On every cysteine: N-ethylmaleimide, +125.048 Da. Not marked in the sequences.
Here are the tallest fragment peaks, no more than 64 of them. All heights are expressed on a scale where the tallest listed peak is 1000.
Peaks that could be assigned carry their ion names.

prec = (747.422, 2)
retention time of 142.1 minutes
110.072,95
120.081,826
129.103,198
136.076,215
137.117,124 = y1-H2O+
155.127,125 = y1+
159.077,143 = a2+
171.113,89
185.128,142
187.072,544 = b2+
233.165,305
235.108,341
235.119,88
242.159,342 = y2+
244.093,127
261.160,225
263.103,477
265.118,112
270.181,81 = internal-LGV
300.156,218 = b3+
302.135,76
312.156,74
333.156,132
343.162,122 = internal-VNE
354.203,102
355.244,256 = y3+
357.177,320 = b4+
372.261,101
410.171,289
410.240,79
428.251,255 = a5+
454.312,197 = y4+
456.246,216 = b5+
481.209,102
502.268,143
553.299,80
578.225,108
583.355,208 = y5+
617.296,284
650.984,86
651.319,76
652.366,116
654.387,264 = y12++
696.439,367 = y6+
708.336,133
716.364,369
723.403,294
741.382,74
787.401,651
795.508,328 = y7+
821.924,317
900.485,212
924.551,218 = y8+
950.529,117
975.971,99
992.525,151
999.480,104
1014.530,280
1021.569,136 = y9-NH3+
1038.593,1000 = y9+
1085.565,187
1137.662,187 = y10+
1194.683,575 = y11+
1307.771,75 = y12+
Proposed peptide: GELGVNEVLEVISK(+8.01) (prob. 99%)
Chemical formula: C59[13C]6H112N14[15N]2O23
Theoretical neutral mass: 1492.8228 Da
Intensity explained: 44%
Cleavages seen: 12 of 13
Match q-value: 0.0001
Order not shown by the fragments: G1-E2

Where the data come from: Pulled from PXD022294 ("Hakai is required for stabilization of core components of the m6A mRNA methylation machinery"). The sample originates from Drosophila melanogaster. Sample details: strain: S2R+; material: cells; silac mix: Hakai knockdown (heavy) vs lacZ control knockdown (light), forward. Proteolysis: trypsin. Instrument: Q Exactive Plus, HCD.